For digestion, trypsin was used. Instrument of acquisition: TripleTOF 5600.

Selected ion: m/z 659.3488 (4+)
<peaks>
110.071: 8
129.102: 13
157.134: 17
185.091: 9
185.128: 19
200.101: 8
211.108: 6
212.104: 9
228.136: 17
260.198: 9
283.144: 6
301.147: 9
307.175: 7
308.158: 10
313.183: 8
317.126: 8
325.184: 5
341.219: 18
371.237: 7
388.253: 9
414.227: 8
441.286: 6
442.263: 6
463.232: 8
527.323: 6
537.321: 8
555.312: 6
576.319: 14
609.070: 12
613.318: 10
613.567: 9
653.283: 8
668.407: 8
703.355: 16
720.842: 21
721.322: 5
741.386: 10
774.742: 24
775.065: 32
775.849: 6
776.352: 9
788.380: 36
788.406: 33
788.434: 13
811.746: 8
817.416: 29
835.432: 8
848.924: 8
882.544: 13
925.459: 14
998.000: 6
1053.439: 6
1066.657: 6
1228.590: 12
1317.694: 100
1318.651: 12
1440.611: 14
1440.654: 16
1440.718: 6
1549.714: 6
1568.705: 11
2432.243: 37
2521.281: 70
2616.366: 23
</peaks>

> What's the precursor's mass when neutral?
It is 2633.366 Da, since (m/z − 1.00728) × 4 gives that value.

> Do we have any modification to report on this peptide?
No reportable modification.

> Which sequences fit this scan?
IAQTLLNLAKQPDAMTHPDGMQIK, probability 99%

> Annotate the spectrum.
110.071: immonium H, 129.102: y_1-H2O, 157.134: a_2, 185.128: b_2, 200.101: int AQ, 228.136: int LN, 260.198: y_2, 313.183: b_3, 317.126: int GMQ, 341.219: int LLN, 388.253: y_3, 414.227: b_4, 441.286: int LAKQ, 442.263: int TLLN, 463.232: y_8++, 527.323: b_5, 576.319: y_5, 613.318: y_22++++, 613.567: y_22++++ isotope, 703.355: y_19+++, 720.842: y_13++, 774.742: y_21+++, 775.849: y_14-H2O++, 776.352: y_14-NH3++, 788.406: y_7, 817.416: y_22+++, 848.924: y_15++, 925.459: y_8, 998.000: y_18++, 1066.657: b_10, 1228.590: y_11, 1317.694: precursor++, 1440.654: y_13, 1568.705: y_14, 2432.243: y_22-H2O, 2521.281: y_23